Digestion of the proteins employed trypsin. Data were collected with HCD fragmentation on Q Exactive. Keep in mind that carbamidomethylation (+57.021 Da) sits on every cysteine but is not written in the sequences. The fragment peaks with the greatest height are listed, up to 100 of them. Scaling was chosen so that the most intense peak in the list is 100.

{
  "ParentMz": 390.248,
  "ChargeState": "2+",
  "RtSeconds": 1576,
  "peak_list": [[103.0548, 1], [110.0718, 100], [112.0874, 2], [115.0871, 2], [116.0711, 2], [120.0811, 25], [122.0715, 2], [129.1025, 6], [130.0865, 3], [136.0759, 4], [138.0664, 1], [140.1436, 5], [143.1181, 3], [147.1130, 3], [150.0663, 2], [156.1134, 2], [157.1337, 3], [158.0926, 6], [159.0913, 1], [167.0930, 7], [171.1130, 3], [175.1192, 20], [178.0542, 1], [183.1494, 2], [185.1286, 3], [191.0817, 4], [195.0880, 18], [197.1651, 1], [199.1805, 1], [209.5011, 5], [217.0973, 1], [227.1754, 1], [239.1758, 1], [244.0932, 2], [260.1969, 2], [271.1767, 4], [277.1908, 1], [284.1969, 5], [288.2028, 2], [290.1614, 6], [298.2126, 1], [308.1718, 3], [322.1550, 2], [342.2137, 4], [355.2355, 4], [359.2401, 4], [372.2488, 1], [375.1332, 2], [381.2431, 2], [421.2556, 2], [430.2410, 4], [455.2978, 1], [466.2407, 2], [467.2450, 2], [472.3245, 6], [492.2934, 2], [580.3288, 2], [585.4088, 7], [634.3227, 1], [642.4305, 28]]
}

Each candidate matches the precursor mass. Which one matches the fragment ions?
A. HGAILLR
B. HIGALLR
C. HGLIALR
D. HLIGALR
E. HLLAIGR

Best fit: C
b and y ions matched in the spectrum: 6 for A, 6 for B, 10 for C, 6 for D and 2 for E.

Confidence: 0.99
Fragment assignments:
ion	m/z
y1 +R	175.1192
y2 +L	288.2028
y3 +A	359.2401
y4 +I	472.3245
y5 +L	585.4088
y6 +G	642.4305
b2 +HG	195.0880
b3 +L	308.1718
b4 +I	421.2556
b5 +A	492.2934
y1-NH3	158.0926
y2-NH3	271.1767
y3-NH3	342.2137
y4-NH3	455.2978
b3-H2O	290.1614
a2	167.0930
precursor-H2O²⁺	381.2431
internal GL-CO	143.1181
internal IA-CO	157.1337
internal GL	171.1130
internal IA	185.1286
internal LI-CO	199.1805
internal LI	227.1754
internal GLI	284.1969
internal LIA	298.2126
internal GLIA	355.2355
imm(H)	110.0718
imm(R-NH3)	112.0874